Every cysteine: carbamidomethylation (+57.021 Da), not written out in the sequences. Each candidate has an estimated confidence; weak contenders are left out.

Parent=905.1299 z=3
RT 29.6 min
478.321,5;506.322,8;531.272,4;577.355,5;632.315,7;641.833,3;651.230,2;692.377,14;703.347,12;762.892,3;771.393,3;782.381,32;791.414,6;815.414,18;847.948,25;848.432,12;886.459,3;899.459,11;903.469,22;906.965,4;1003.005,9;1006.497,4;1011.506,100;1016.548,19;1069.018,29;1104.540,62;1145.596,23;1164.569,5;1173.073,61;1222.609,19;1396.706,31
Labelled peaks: 531.27 y6 | 632.32 y7 | 703.35 y8 | 903.47 y10 | 1016.55 y11 | 1145.60 y12 | 641.83 y13++ | 1396.71 y15 | 762.89 y16++ | 791.41 y17++ | 847.95 y18++ | 1011.51 y21++ | 1069.02 y22++ | 1104.54 y23++ | 1173.07 y24++ | 1222.61 y25++ | 848.43 y26+++ | 577.36 b6 | 692.38 b7 | 1003.01 y21-NH3++ | 1164.57 y24-NH3++ | 886.46 b9-H2O | 899.46 p-NH3+++
Rank 1: AVVVHADPDDLGKGGHELSLATGNAGGR
Conf.: 99%
PTMs: none
Elemental formula: C114H185N37O40
Calculated monoisotopic mass: 2712.3580 Da
Precursor error: +3.7 ppm
Explained intensity: 86%
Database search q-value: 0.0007
Protein match: Superoxide dismutase [Cu-Zn] 1 (CSD1, P24704)
Observed mass: 2712.368 Da
Order not fixed by the main ion series: A1-V2, P8-D10, S19-L20, G23-R28

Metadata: The sample analysed here came from Arabidopsis thaliana. Recorded for this sample: strain: Col-0; time: 2.5 weeks growth; medium: soil, 16 hour photoperiod. Cleaved with trypsin. Tandem mass spectra were obtained on Q Exactive.